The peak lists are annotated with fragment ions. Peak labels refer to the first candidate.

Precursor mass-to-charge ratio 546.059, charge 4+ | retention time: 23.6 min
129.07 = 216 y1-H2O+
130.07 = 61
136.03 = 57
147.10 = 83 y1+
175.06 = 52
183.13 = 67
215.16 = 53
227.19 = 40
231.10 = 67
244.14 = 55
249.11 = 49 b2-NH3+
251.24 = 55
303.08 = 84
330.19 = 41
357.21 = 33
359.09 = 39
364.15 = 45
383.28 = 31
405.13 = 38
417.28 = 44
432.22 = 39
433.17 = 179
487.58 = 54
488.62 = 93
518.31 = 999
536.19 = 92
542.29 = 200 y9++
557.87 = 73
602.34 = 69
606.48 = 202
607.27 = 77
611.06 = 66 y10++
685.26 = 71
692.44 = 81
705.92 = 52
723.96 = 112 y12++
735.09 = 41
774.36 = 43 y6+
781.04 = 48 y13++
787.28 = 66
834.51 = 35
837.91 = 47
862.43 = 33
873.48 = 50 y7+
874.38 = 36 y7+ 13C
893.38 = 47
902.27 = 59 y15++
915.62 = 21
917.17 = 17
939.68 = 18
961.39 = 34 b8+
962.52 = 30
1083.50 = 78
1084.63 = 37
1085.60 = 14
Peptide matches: {"KHLEINPEHPIVETLRQK": "99%"}
PTMs: none
Matched intensity: 23%
Bond coverage: 8 of 17
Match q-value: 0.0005
Neutral mass: 2180.207 Da
Residues the ladder does not order: K1-L3, E4-I5, P7-E8, P10-I11, E13-Q17

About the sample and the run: Material from Xenopus laevis was analysed. Recorded for this sample: material: egg extract; extract: biotinylated H3.3 N-terminal tail peptide pull-down, streptavidin beads. For digestion, trypsin was used. Precursors were fragmented using HCD; instrument: Orbitrap Fusion. Fragments were measured at unit resolution, so match them within 0.5 m/z.